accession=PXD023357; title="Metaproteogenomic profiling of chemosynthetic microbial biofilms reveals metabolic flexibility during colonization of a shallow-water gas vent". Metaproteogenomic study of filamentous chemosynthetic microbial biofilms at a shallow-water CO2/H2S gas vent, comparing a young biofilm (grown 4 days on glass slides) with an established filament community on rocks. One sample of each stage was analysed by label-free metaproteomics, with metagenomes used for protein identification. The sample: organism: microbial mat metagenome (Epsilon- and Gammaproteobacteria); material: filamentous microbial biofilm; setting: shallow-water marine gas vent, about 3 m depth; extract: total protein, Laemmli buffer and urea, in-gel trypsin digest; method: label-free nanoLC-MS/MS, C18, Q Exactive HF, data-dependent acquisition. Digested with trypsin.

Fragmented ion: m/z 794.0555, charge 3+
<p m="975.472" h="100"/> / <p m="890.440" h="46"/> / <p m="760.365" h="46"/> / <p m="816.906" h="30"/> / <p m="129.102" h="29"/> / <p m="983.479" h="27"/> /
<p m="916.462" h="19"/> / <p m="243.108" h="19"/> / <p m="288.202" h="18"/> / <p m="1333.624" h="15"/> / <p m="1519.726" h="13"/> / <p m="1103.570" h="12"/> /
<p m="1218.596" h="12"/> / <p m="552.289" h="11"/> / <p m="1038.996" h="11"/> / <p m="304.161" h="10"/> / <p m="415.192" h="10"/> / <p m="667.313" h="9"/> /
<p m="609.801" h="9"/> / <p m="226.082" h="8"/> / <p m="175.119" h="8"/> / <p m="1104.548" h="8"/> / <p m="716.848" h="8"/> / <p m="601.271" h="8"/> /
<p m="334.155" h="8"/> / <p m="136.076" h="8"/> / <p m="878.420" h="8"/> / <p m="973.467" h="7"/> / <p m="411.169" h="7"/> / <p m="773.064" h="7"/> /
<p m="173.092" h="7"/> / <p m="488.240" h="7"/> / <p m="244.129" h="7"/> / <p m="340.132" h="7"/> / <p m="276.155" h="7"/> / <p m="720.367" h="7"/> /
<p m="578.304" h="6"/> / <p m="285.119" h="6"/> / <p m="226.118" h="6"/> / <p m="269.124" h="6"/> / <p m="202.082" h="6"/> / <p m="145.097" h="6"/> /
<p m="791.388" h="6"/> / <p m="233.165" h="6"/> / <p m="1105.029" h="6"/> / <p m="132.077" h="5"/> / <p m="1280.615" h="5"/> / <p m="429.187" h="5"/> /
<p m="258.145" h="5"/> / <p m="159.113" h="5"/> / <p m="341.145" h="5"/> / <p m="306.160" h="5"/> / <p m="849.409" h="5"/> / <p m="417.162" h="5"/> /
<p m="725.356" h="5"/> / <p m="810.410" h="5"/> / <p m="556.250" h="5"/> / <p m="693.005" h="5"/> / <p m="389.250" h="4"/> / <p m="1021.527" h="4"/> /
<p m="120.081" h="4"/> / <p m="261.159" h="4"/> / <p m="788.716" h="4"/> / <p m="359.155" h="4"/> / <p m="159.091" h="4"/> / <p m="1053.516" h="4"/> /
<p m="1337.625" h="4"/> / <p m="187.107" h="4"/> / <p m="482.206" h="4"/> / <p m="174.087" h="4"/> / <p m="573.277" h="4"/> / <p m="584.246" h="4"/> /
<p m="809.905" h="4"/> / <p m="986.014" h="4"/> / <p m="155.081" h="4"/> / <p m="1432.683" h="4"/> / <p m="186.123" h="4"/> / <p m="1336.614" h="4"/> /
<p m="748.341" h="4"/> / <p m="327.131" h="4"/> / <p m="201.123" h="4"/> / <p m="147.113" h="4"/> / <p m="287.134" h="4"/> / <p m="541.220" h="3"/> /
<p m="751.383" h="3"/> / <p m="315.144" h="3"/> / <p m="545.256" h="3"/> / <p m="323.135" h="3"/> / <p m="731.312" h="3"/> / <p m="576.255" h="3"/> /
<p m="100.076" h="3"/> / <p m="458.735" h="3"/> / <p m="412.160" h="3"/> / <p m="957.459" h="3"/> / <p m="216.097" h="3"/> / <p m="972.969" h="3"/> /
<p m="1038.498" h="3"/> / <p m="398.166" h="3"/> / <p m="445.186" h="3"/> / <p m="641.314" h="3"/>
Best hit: ATNQWFISVDDKPSGSEETLR 0.99
Formula: C103H158N28O37
Calculated mass: 2379.1343 Da
Matched intensity: 67%
Cleavages seen: 16 of 20
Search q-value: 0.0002
Measured neutral mass: 2379.145 Da
Peaks accounted for: 175.12 is y1 +R; 288.20 is y2 +L; 389.25 is y3 +T; 791.39 is y7; 878.42 is y8 +S; 975.47 is y9 +P; 488.24 is y9(2+); 1103.57 is y10 +K; 552.29 is y10(2+); 1218.60 is y11 +D; 609.80 is y11(2+); 1333.62 is y12 +D; 667.31 is y12(2+); 1432.68 is y13 +V; 716.85 is y13(2+); 1519.73 is y14 +S; 760.37 is y14(2+); 816.91 is y15(2+) +I; 890.44 is y16(2+) +F; 983.48 is y17(2+) +W; 173.09 is b2 +AT; 287.13 is b3 +N; 415.19 is b4 +Q; 601.27 is b5 +W; 748.34 is b6 +F; 186.12 is y3-H2O(2+); 957.46 is y9-H2O; 1038.50 is y18-H2O(2+); 1039.00 is y18-NH3(2+); 155.08 is b2-H2O; 269.12 is b3-H2O; 398.17 is b4-NH3; 584.25 is b5-NH3; 731.31 is b6-NH3; 145.10 is a2; 573.28 is a5; 159.11 is int(SV-CO); 187.11 is int(SV); 201.12 is int(IS); 216.10 is int(TN); 233.17 is int(FI-CO); 243.11 is int(NQ); 244.13 is int(DK); 261.16 is int(FI); 306.16 is int(WF-CO); 315.14 is int(QW); 334.16 is int(WF); 359.16 is int(DDK); 417.16 is int(SVDD); 429.19 is int(NQW); 576.26 is int(NQWF); 120.08 is immonium F; 159.09 is immonium W